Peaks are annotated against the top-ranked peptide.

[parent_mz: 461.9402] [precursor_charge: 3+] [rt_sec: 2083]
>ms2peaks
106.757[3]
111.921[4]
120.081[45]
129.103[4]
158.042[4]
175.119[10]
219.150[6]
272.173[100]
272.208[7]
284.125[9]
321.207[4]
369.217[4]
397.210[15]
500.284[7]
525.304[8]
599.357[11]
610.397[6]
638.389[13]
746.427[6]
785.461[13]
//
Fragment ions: 120.081 imm. F, 175.119 y1, 272.173 y2, 284.125 internal PDA, 397.210 internal LPDA, 500.284 y4, 525.304 b5, 599.357 y5, 610.397 a6, 638.389 b6, 746.427 y6, 785.461 b7
Leading candidate: KLPDALFVIDPR (99%)
Modifications: none
Calculated monoisotopic mass: 1382.7922 Da
Share of listed intensity explained: 87%
Neutral mass: 1382.799 Da

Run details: The sample derives from Desulfofundulus sp. TPOSR. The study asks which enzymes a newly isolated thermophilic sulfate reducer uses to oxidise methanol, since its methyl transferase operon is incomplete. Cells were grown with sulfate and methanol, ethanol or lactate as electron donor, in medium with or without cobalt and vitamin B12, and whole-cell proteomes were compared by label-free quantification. Conditions of this sample: strain: TPOSR (DSM 110707); genome: GCF_011393055.1; material: cells; treatment: lactate (20 mM) as electron donor; time: mid-exponential phase. Peptides were generated by digestion with trypsin. Fragmentation: HCD; instrument: Orbitrap Exploris 480.